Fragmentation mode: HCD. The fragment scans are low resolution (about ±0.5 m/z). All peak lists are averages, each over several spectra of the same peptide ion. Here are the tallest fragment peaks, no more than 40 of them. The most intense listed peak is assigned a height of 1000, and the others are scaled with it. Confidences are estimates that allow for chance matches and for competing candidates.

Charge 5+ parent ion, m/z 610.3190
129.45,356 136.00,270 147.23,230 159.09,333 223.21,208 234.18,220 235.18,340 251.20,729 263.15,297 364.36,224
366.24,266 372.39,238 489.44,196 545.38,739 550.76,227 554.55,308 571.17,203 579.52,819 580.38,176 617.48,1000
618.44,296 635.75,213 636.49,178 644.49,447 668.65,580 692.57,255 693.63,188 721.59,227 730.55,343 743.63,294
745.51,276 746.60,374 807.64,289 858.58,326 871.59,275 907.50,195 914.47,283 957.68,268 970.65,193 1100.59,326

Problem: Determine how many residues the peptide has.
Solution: 30 residues in total.

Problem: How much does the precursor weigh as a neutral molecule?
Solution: 3046.559 Da, i.e. (m/z − 1.00728) × 5.

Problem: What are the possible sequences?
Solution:
1. LHLNEGGLHADINGDGVLDHVQVVGGNGIK, probability 99%

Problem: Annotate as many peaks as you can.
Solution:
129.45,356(unassigned) 136.00,270(unassigned) 147.23,230(y1) 159.09,333(unassigned) 223.21,208(a2) 234.18,220(unassigned) 235.18,340(unassigned) 251.20,729(b2) 263.15,297(unassigned) 364.36,224(b3)
366.24,266(unassigned) 372.39,238(y8²⁺) 489.44,196(unassigned) 545.38,739(y6) 550.76,227(unassigned) 554.55,308(y11²⁺) 571.17,203(unassigned) 579.52,819(b11²⁺) 580.38,176(unassigned) 617.48,1000(unassigned)
618.44,296(unassigned) 635.75,213(unassigned) 636.49,178(unassigned) 644.49,447(y7) 668.65,580(y13²⁺) 692.57,255(unassigned) 693.63,188(unassigned) 721.59,227(b14²⁺) 730.55,343(unassigned) 743.63,294(y8)
745.51,276(unassigned) 746.60,374(y15²⁺) 807.64,289(b16²⁺) 858.58,326(unassigned) 871.59,275(y9) 907.50,195(unassigned) 914.47,283(unassigned) 957.68,268(unassigned) 970.65,193(y10) 1100.59,326(unassigned)

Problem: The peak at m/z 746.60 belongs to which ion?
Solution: m/z 746.60 is identified as y15²⁺, representing the last 15 residues (GVLDHVQVVGGNGIK), charge 2+.

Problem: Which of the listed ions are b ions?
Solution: b2, b3, b11, b14 and b16.

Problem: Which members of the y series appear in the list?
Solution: y1, y6, y7, y8, y9, y10, y11, y13 and y15.